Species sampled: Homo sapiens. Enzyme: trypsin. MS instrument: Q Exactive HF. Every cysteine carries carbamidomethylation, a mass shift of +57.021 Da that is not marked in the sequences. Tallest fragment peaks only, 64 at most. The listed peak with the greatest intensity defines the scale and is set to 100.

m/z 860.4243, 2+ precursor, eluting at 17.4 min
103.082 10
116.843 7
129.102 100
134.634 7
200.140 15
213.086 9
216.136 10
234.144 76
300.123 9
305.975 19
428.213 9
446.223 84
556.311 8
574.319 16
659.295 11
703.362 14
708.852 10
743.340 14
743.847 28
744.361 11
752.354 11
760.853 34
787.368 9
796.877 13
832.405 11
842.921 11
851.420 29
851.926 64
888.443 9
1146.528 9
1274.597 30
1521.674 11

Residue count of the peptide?
15 amino acid residues.

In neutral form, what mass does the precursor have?
1718.834 Da, found by subtracting 1.00728 from the m/z and multiplying the difference by 2.

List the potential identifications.
AKSEENTKEEKPDSK, 0.99

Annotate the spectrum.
{"129.102": "y1-H2O", "446.223": "y4", "234.144": "y2", "851.926": "precursor-NH3++", "760.853": "y13++", "1274.597": "b11", "851.420": "precursor-H2O++", "743.847": "b13++", "574.319": "y5", "200.140": "b2", "703.362": "y6", "752.354": "y13-NH3++", "659.295": "b6", "832.405": "y7", "216.136": "y2-H2O", "213.086": "PD internal", "787.368": "b14++", "1146.528": "b10", "888.443": "b8", "428.213": "y4-H2O", "556.311": "y5-H2O"}

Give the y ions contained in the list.
y2, y4, y5, y6, y7 and y13.

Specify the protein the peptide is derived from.
Putative protein FAM10A4 (ST13P4, Q8IZP2), residues 46 to 60; it is shared, with other genes numbering 2.

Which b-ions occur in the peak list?
b2, b6, b8, b10, b11, b13 and b14.